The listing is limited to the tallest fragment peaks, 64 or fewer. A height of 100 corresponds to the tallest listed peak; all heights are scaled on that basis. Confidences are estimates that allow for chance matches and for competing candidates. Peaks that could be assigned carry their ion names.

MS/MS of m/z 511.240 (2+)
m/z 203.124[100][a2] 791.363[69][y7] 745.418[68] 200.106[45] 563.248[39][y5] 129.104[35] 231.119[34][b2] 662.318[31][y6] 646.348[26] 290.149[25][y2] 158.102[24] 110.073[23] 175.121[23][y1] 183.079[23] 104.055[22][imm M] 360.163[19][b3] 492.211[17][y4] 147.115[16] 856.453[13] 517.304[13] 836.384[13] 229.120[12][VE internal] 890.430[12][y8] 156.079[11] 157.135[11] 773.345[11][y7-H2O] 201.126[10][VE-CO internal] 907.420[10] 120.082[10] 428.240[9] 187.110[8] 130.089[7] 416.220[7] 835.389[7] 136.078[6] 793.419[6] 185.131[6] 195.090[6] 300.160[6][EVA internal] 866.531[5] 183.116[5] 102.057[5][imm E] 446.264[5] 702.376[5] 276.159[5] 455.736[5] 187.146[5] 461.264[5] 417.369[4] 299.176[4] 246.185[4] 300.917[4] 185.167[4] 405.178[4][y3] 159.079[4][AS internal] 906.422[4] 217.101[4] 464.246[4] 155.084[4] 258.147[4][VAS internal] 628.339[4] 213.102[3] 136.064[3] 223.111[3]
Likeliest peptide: MVEVASDDR (99%)
Molecular formula: C40H68N12O17S; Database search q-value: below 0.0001; Residues the ladder does not order: none

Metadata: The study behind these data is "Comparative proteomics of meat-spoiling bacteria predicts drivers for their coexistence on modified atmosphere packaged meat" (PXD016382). The sample: material: bacterial cells; medium: meat simulation medium; time: exponential growth phase. Protease: trypsin. MS instrument: Q Exactive HF-X | fragmentation: HCD.